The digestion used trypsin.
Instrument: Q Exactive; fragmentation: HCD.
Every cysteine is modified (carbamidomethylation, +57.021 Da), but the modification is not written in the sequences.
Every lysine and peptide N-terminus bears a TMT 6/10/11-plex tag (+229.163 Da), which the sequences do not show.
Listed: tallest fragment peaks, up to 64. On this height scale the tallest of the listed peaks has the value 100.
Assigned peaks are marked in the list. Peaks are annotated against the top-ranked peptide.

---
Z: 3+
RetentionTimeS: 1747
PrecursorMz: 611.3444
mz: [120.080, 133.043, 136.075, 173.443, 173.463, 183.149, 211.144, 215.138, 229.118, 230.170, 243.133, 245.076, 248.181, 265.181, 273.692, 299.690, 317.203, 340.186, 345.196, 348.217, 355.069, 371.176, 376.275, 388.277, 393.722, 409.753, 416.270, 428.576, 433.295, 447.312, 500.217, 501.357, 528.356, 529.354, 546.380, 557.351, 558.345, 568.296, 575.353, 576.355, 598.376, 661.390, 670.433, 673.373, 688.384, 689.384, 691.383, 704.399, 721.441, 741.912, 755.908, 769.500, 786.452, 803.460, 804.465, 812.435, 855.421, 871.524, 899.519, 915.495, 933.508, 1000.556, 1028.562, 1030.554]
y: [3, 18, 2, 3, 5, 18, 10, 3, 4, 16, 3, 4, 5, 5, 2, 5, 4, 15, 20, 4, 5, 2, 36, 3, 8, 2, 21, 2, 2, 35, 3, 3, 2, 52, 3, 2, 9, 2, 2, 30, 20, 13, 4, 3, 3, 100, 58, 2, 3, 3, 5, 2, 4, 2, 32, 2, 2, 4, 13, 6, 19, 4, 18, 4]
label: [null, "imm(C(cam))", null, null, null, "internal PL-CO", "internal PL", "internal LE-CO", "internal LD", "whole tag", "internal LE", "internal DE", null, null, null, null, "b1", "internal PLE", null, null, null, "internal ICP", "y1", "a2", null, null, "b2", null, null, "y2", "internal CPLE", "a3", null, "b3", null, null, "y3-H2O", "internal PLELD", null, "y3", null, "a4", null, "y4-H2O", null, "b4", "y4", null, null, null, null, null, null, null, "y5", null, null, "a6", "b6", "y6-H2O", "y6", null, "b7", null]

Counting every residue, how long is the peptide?
Residue count: 12.

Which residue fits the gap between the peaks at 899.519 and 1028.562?
A difference of 129.043 is observed; it matches glutamate (E), residue mass 129.043.

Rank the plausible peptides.
SVICPLELDEAK, 99%

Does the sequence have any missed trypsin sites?
Missed sites: 0.

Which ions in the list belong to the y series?
y1, y2, y3, y4, y5 and y6.

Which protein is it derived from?
Transmembrane 9 superfamily member 1 (TMN1, Q940G0), residues 100 to 111 (shared; other genes: 1).